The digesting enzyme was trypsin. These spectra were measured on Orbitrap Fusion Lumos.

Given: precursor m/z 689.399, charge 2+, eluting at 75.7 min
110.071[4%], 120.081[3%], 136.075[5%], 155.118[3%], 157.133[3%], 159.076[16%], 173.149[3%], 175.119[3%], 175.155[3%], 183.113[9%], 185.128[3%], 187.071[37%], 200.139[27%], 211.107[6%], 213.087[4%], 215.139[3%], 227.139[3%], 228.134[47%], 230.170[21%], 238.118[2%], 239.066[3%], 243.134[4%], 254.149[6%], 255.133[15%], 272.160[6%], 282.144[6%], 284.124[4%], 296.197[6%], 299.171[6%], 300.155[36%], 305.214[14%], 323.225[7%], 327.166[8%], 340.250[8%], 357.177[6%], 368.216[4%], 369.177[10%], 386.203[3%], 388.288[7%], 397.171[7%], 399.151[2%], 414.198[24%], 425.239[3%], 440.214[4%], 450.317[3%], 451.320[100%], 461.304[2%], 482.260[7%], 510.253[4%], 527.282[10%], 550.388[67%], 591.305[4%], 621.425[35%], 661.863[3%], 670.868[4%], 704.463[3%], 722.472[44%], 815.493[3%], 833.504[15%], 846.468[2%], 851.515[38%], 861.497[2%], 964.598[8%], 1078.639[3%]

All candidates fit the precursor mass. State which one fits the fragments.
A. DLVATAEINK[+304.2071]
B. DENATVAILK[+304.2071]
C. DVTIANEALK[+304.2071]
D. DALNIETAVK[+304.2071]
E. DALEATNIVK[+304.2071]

Candidate D. b and y ions matched in the spectrum: 1 for A, 1 for B, 1 for C, 11 for D and 5 for E.

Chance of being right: 99%
Marked peaks: 157.133: internal AL-CO; 159.076: a2; 185.128: internal AL; 187.071: b2; 200.139: internal LN-CO; 215.139: internal IE-CO; 228.134: internal LN; 243.134: internal IE; 272.160: a3; 282.144: b3-H2O; 299.171: internal ALN; 300.155: b3; 305.214: cleaved tag; 357.177: internal NIE; 386.203: a4; 397.171: b4-NH3; 414.198: b4; 451.320: y1; 510.253: b5-NH3; 527.282: b5; 550.388: y2; 621.425: y3; 704.463: y4-H2O; 722.472: y4; 833.504: y5-H2O; 851.515: y5; 964.598: y6; 1078.639: y7